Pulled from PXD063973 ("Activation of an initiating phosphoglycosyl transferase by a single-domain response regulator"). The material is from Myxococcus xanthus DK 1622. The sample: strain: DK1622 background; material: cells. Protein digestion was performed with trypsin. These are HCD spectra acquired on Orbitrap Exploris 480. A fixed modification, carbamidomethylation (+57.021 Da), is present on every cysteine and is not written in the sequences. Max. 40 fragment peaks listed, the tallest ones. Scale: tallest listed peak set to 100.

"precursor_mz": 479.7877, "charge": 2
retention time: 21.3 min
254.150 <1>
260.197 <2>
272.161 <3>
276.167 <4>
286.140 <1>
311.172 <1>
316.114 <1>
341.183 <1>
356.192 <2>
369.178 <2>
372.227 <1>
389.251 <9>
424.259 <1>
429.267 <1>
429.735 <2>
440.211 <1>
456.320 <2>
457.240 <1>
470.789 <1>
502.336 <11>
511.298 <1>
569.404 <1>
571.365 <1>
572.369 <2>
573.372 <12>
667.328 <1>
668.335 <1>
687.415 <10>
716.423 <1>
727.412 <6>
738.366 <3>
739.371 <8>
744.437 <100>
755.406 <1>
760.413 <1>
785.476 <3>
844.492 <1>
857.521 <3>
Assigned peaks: 276.167 y2, 389.251 y3, 502.336 y4, 573.372 y5, 687.415 y6, 744.437 y7, 857.521 y8, 429.267 y8++, 272.161 b3, 457.240 b5, 372.227 y3-NH3, 727.412 y7-NH3, 254.150 b3-H2O, 369.178 b4-NH3, 440.211 b5-NH3, 356.192 internal LGNA
Sequences that fit:
1. TLGNALLTR - secure
Modifications: none; Chemical formula: C41H75N13O13; Mass error: +0.1 ppm; Intensity explained: 80%; Bonds covered: 7 of 8; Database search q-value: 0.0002; Source protein: Tetratricopeptide repeat protein (MXAN_3218, Q1D7F6); Protein positions: 118-126; Precursor neutral mass: 957.561 Da; Peptide ends: one end was not made by the enzyme